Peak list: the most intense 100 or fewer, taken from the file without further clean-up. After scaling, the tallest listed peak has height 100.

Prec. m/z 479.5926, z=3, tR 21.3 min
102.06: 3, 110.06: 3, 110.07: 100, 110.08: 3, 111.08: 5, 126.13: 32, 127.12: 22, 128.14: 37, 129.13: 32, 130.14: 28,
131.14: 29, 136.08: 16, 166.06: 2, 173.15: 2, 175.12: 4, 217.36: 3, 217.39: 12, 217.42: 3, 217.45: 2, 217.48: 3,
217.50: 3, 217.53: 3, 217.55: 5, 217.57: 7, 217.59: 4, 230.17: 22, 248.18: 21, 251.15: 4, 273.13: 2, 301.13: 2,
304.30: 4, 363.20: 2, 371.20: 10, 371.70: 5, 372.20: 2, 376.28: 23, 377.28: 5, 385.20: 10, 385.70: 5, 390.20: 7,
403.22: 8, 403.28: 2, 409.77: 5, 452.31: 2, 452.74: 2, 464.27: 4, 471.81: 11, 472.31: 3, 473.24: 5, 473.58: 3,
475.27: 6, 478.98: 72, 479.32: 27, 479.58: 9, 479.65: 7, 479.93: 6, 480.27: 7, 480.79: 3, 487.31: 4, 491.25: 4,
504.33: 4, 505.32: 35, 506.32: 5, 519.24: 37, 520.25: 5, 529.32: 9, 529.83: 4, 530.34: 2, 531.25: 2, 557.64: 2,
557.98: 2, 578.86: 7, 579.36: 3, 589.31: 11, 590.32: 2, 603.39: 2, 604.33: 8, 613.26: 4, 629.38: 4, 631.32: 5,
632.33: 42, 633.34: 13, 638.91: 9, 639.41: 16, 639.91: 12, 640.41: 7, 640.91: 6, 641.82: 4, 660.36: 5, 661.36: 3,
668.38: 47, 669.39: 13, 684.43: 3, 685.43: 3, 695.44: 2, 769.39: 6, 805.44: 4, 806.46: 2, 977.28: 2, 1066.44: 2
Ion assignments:
376.28	y1
505.32	y2
668.38	y3
805.44	y4
403.22	y4++
390.20	b1
519.24	b2
632.33	b3
769.39	b4
385.20	b4++
531.25	b6++
487.31	y2-H2O
491.25	a2
604.33	a3
251.15	int(LH)
273.13	int(HY-CO)
301.13	int(HY)
102.06	immonium E
110.07	immonium H
136.08	immonium Y
230.17	tag ion
126.13	tag reporter
127.12	tag reporter
128.14	tag reporter
129.13	tag reporter
130.14	tag reporter
131.14	tag reporter
111.08	immonium H isotope
377.28	y1 isotope
385.70	b4++ isotope
506.32	y2 isotope
520.25	b2 isotope
633.34	b3 isotope
669.39	y3 isotope
Best candidate: (+229.16)-C(+57.02)ELHYEK(+229.16)
Confidence: 0.99
Bond coverage: 6 of 6
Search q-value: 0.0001
Taxon: Rattus norvegicus
Observed mass: 1435.756 Da
Residues whose order the peaks leave open: none

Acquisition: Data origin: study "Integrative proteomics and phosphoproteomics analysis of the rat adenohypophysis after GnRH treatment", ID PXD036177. organism=Rattus norvegicus. Conditions of this sample: material: adenohypophysis; multiplexed conditions: negative control and GnRH (gonadorelin) treated. Protein cleavage by trypsin. Instrument: Q Exactive HF (fragmentation by HCD).